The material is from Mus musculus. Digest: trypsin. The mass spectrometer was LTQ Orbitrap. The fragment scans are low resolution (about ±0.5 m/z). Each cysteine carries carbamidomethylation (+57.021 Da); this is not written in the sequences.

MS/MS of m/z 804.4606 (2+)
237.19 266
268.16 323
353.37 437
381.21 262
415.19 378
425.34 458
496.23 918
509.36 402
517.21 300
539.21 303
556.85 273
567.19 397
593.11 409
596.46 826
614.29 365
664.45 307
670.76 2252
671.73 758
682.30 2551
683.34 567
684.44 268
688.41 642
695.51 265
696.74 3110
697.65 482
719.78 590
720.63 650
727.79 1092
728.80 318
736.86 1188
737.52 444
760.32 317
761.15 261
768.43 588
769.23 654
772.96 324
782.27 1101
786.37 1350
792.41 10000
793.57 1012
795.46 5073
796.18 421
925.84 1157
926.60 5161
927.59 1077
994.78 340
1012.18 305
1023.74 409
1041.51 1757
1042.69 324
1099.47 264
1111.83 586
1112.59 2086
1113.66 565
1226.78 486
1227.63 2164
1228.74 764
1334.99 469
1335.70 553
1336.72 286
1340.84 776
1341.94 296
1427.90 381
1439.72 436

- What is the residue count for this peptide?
  15 residues long.

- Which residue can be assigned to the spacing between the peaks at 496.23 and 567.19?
  Gap of 70.96 observed, consistent with residue mass 71.04 for alanine (A).

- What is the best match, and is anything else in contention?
  APVIDADK(+6)PVSSQLR(+6) (confidence 99%)

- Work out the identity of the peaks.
  - y4, 509.36
- y5, 596.46
- y6, 695.51
- y7, 792.41
- y8, 926.60
- y9, 1041.51
- y10, 1112.59
- y10++, 556.85
- y11, 1227.63
- y11++, 614.29
- y12, 1340.84
- y12++, 670.76
- y13, 1439.72
- b3, 268.16
- b4, 381.21
- b5, 496.23
- b6, 567.19
- b7, 682.30
- b11, 1099.47
- a6, 539.21
- parent-H2O++, 795.46
- b7 iso1, 683.34
- y7 iso1, 793.57
- y8 iso1, 927.59
- y9 iso1, 1042.69
- y10 iso1, 1113.66
- y11 iso1, 1228.74
- y12 iso1, 1341.94